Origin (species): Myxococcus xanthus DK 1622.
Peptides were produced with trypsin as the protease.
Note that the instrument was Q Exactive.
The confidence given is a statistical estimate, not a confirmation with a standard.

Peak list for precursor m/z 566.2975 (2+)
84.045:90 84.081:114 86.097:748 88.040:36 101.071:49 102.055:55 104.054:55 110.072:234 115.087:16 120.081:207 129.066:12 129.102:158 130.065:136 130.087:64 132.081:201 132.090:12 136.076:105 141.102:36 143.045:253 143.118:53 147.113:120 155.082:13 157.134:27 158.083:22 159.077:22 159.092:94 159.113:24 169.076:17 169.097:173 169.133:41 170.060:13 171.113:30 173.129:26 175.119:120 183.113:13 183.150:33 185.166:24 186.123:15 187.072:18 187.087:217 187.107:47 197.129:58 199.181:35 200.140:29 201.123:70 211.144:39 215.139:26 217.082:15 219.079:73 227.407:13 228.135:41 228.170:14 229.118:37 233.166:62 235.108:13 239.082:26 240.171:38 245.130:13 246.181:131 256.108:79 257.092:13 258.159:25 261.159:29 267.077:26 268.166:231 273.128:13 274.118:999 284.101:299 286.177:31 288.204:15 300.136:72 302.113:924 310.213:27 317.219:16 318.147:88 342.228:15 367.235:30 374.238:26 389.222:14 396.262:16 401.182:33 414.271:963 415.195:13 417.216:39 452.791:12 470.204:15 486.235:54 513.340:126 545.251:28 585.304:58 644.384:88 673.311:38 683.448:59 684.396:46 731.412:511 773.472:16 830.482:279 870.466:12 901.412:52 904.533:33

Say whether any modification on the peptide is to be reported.
The answer is no.

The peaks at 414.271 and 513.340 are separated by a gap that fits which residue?
For a gap of 99.069, the match is valine (V), with residue mass 99.068.

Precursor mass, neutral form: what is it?
Computed: 1130.580 Da. Method: (m/z − 1.00728) × 2.

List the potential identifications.
DWVSMVPAVK [firm, 99%]

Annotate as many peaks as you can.
84.08: imm. K-NH3 | 88.04: a1 | 104.05: imm. M | 129.10: y1-H2O | 130.09: y1-NH3 | 141.10: int(PA-CO) | 143.12: int(AV-CO) | 147.11: y1 | 159.09: imm. W | 159.11: int(VS-CO) | 169.10: int(PA) | 169.13: int(VP-CO) | 171.11: int(AV) | 187.11: int(VS) | 197.13: int(VP) | 219.08: int(SM) | 228.17: y2-H2O | 246.18: y2 | 268.17: int(VPA) | 274.12: a2 | 284.10: b2-H2O | 300.14: int(VSM-H2O) | 302.11: b2 | 317.22: y3 | 318.15: int(VSM) | 367.24: int(VPAV) | 396.26: y4-H2O | 401.18: b3 | 414.27: y4 | 417.22: int(VSMV) | 470.20: b4-H2O | 513.34: y5 | 644.38: y6 | 731.41: y7 | 830.48: y8

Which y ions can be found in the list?
y1, y2, y3, y4, y5, y6, y7 and y8.

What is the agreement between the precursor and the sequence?
Against the calculated m/z of 566.2970, the error is +0.9 ppm.